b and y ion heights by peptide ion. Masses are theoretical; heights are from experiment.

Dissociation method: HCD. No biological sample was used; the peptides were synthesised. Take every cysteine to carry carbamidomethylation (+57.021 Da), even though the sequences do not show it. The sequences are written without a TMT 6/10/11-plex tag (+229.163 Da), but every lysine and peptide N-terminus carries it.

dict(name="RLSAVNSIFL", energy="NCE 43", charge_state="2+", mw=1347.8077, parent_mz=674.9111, peaks=[(132.102,5,"y1"),(279.170,27,"y2"),(378.750,17,"b5^2"),(386.271,8,"b1"),(435.772,100,"b6^2"),(479.286,62,"y4"),(499.355,1,"b2"),(535.830,5,"b8^2"),(586.387,2,"b3"),(657.424,9,"b4"),(756.493,10,"b5"),(870.536,17,"b6"),(957.568,22,"b7"),(1070.652,2,"b8")])

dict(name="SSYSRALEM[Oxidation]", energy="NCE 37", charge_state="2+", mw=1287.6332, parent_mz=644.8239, peaks=[(166.053,17,"y1"),(295.096,5,"y2"),(317.202,19,"b1"),(404.234,17,"b2"),(405.719,54,"b5^2"),(408.180,2,"y3"),(441.238,16,"b6^2"),(497.780,30,"b7^2"),(562.301,100,"b8^2"),(567.298,39,"b3"),(654.330,18,"b4"),(722.350,1,"y6"),(810.431,3,"b5"),(885.413,1,"y7"),(972.445,2,"y8"),(994.552,1,"b7"),(1123.594,2,"b8")])

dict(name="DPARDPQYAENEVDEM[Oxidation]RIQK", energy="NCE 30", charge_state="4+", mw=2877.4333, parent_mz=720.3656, peaks=[(345.197,69,"b1"),(376.276,12,"y1"),(387.263,6,"y4^2"),(392.711,100,"b5^2"),(460.781,25,"y5^2"),(504.334,12,"y2"),(525.302,38,"y6^2"),(586.799,6,"b8^2"),(617.418,12,"y3"),(622.317,6,"b9^2"),(686.838,12,"b10^2"),(743.860,6,"b11^2"),(808.381,19,"b12^2"),(845.422,19,"y19^3"),(857.915,6,"b13^2"),(915.429,31,"b14^2"),(979.950,12,"b15^2"),(1048.020,6,"y15^2")])

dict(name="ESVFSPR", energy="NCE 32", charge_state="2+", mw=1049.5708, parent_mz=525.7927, peaks=[(175.119,33,"y1"),(272.172,21,"y2"),(346.690,1,"y6^2"),(359.213,35,"b1"),(446.245,19,"b2"),(506.272,9,"y4"),(545.313,47,"b3"),(605.341,8,"y5"),(692.373,100,"y6"),(779.414,95,"b5"),(876.466,10,"b6")])